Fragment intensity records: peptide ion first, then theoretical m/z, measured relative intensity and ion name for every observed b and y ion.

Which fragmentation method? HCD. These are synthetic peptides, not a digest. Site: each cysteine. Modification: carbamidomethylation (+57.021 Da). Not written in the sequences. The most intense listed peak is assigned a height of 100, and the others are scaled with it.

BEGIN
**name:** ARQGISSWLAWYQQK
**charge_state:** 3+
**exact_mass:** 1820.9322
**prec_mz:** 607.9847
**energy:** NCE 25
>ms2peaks
147.113 / 6.5% y1+,
228.146 / 1.7% b2+,
263.658 / 0.2% b5++,
275.171 / 7.2% y2+,
307.174 / 0.6% b6++,
350.690 / 1.9% b7++,
356.204 / 0.5% b3+,
376.690 / 15.2% y5++,
403.230 / 11.1% y3+,
412.208 / 14.5% y6++,
413.226 / 1.3% b4+,
443.730 / 28.4% b8++,
468.751 / 10.1% y7++,
500.272 / 28.5% b9++,
526.310 / 8.7% b5+,
535.791 / 17.1% b10++,
561.790 / 3.3% y8++,
566.293 / 48.8% y4+,
605.306 / 0.6% y9++,
613.342 / 8.7% b6+,
628.830 / 7.9% b11++,
648.822 / 0.4% y10++,
700.374 / 21.5% b7+,
710.362 / 2.4% b12++,
752.373 / 71.7% y5+,
774.391 / 1.6% b13++,
823.410 / 100.0% y6+,
838.421 / 2.3% b14++,
886.453 / 53.8% b8+,
936.494 / 21.5% y7+,
999.537 / 15.2% b9+,
1070.574 / 19.0% b10+,
1122.573 / 2.1% y8+,
1209.605 / 0.8% y9+,
1256.653 / 1.5% b11+
END

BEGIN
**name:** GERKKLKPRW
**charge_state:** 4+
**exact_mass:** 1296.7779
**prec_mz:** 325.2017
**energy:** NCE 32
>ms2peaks
187.071 / 5.8% b2+,
205.097 / 2.6% y1+,
229.629 / 14.1% y3++,
280.852 / 2.5% b7+++,
293.677 / 1.1% y4++,
300.185 / 9.6% b5++,
319.212 / 3.0% y7+++,
343.172 / 11.8% b3+,
350.219 / 1.4% y5++,
356.727 / 6.0% b6++,
361.198 / 30.7% y2+,
365.237 / 3.3% b9+++,
371.245 / 13.6% y8+++,
420.774 / 2.3% b7++,
458.251 / 100.0% y3+,
471.267 / 12.2% b4+,
478.314 / 1.2% y7++,
586.346 / 15.9% y4+,
599.362 / 14.1% b5+,
699.430 / 10.3% y5+,
712.446 / 3.2% b6+
END

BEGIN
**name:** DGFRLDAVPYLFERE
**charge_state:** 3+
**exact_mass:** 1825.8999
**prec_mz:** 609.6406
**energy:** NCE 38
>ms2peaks
148.060 / 1.9% y1+,
173.056 / 0.8% b2+,
290.640 / 0.7% y4++,
304.162 / 16.7% y2+,
320.124 / 1.3% b3+,
347.182 / 0.4% y5++,
352.672 / 2.4% b6++,
388.190 / 2.8% b7++,
428.714 / 0.6% y6++,
433.204 / 14.7% y3+,
476.225 / 6.6% b4+,
477.240 / 15.6% y7++,
486.251 / 1.0% b9++,
580.273 / 57.8% y4+,
589.309 / 21.3% b5+,
693.357 / 84.9% y5+,
704.336 / 87.6% b6+,
775.373 / 100.0% b7+,
856.420 / 58.1% y6+,
874.442 / 50.6% b8+,
953.473 / 71.7% y7+,
1134.558 / 4.3% b10+
END

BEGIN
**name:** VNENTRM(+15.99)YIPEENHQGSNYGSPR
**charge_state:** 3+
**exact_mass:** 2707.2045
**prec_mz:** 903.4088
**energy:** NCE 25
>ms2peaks
214.119 / 9.9% b2+,
272.172 / 9.6% y2+,
551.755 / 30.4% y10++,
569.271 / 12.1% b9++,
579.289 / 10.3% y5+,
673.298 / 18.6% y12++,
786.345 / 100.0% y14++,
837.385 / 36.8% y8+,
842.887 / 14.5% y15++,
872.391 / 32.1% b14++,
936.421 / 28.8% b15++,
964.931 / 11.1% b16++,
965.444 / 44.5% y9+,
1024.452 / 10.4% b8+,
1137.536 / 48.5% b9+,
1492.674 / 10.6% b12+,
1571.683 / 15.3% y14+,
1606.717 / 16.3% b13+
END

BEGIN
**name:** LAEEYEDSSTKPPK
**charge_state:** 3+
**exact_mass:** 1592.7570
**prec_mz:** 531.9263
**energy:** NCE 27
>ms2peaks
147.113 / 8.0% y1+,
185.128 / 37.4% b2+,
244.166 / 6.6% y2+,
314.171 / 5.6% b3+,
341.218 / 24.0% y3+,
372.716 / 7.5% y7++,
576.283 / 28.3% y10++,
627.280 / 16.2% b11++,
640.804 / 24.1% y11++,
705.325 / 100.0% y12++,
740.844 / 78.6% y13++,
744.425 / 7.0% y7+,
859.452 / 10.1% y8+,
988.495 / 8.2% y9+
END